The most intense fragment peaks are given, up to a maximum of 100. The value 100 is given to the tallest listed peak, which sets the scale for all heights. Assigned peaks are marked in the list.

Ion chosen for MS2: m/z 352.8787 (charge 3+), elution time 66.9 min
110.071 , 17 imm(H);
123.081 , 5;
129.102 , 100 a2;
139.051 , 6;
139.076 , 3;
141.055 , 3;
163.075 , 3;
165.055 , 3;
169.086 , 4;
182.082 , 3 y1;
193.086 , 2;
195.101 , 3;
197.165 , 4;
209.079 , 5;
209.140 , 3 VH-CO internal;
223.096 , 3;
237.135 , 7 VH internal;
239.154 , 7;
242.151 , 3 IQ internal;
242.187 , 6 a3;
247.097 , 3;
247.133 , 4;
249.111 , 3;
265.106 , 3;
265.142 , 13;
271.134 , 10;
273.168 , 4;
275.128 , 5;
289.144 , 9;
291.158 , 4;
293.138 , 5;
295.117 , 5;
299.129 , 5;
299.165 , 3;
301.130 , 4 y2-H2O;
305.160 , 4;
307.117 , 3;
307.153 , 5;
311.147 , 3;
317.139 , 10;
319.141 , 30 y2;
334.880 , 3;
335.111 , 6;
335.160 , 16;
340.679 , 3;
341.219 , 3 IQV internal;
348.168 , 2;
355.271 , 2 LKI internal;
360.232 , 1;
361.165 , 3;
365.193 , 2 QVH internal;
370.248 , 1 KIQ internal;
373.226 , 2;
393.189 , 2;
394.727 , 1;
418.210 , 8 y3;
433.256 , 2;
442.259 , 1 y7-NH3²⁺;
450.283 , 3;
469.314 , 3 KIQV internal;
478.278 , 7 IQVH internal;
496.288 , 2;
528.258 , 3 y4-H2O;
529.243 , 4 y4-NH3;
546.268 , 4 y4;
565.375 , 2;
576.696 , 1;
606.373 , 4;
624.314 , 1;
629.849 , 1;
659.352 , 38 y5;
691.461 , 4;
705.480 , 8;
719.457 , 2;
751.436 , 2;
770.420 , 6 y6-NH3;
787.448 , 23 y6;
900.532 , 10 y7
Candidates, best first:
  GVLKIQVHY (confidence 0.99)
Precursor error: +1.4 ppm; Bonds covered: 7 of 8; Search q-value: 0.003; Protein's organism: Homo sapiens; Residues the ladder does not order: G1-V2

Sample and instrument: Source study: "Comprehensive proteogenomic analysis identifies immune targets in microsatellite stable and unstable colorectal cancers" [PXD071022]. Sample: Homo sapiens. The sample: material: primary tumor tissue (colon); clinical group: gastrointestinal stromal tumor; extract: HLA class I peptides (W6/32 immunoprecipitation). Proteolytic digestion was not part of the sample preparation. The instrument in this experiment was Orbitrap Ascend.